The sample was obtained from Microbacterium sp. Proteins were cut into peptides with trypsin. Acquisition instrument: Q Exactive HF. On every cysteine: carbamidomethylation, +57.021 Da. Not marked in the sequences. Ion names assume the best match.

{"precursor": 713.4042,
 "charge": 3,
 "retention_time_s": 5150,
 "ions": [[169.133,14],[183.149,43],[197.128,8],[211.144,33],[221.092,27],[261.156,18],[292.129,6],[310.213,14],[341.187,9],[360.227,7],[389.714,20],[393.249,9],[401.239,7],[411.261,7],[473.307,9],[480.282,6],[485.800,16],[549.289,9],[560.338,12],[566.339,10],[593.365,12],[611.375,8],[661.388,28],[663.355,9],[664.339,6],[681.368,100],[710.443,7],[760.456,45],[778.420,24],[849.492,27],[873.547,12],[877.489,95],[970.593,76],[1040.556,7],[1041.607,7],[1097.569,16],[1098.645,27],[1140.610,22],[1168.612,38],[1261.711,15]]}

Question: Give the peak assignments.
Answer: 261.156 is y2, 360.227 is y3, 473.307 is y4, 560.338 is y5, 661.388 is y6, 760.456 is y7, 873.547 is y8, 970.593 is y9, 485.800 is y9^2, 1098.645 is y11, 1261.711 is y12, 566.339 is b5, 681.368 is b6, 341.187 is b6^2, 778.420 is b7, 389.714 is b7^2, 877.489 is b8, 1040.556 is b9, 1097.569 is b10, 549.289 is b10^2, 1168.612 is b11, 663.355 is b6-H2O, 664.339 is b6-NH3, 849.492 is a8, 1140.610 is a11, 169.133 is int PV-CO, 183.149 is int PI-CO, 197.128 is int PV, 211.144 is int PI, 221.092 is int YG, 292.129 is int YGA, 310.213 is int PIV, 401.239 is int IVTS, 411.261 is int PIVT, 611.375 is int PIVTSL

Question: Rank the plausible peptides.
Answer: RPVVNDPVYGAPIVTSLVNK 99%